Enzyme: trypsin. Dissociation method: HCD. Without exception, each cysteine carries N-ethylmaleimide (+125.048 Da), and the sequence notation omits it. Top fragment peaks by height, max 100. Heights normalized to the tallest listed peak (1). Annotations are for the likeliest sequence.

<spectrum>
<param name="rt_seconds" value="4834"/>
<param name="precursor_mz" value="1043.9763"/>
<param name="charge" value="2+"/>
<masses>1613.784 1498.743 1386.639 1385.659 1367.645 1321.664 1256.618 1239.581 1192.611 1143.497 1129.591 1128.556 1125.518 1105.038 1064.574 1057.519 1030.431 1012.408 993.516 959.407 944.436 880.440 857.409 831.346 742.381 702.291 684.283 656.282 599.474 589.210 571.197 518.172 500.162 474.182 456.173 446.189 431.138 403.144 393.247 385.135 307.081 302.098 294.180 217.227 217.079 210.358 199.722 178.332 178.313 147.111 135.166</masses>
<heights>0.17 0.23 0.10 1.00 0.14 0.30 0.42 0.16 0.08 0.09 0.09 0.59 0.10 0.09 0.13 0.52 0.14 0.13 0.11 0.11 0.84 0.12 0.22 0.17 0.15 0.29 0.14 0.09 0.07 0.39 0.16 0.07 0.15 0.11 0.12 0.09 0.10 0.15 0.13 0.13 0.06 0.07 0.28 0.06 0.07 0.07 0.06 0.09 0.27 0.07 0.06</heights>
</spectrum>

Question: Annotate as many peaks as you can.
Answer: 147.111: y1, 217.079: int(SE), 294.180: y2, 302.098: int(DAD), 385.135: b4-H2O, 393.247: y3, 403.144: b4, 431.138: int(EDAD), 446.189: a5, 456.173: b5-H2O, 474.182: b5, 571.197: b6-H2O, 589.210: b6, 684.283: b7-H2O, 702.291: b7, 742.381: y6, 831.346: b8, 857.409: y7, 880.440: y8-CH4SO, 944.436: y8, 959.407: b9, 993.516: y9-CH4SO, 1012.408: b10-H2O, 1030.431: b10, 1057.519: y9, 1125.518: b11-H2O, 1128.556: y10, 1143.497: b11, 1192.611: y11-CH4SO, 1239.581: y11-NH3, 1256.618: y11, 1321.664: y12-CH4SO, 1367.645: y12-H2O, 1385.659: y12, 1498.743: y13, 1613.784: y14

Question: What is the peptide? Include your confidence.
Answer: ASEDADIEQALSDTM[Oxidation]TVFK
Confidence: high
Close rivals: none

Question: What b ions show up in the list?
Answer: b4, b5, b6, b7, b8, b9, b10 and b11.

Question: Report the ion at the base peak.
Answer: m/z 1385.659 is y12: the last 12 residues (EQALSDTMTVFK), charge 1+.

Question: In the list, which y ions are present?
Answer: y1, y2, y3, y6, y7, y8, y9, y10, y11, y12, y13 and y14.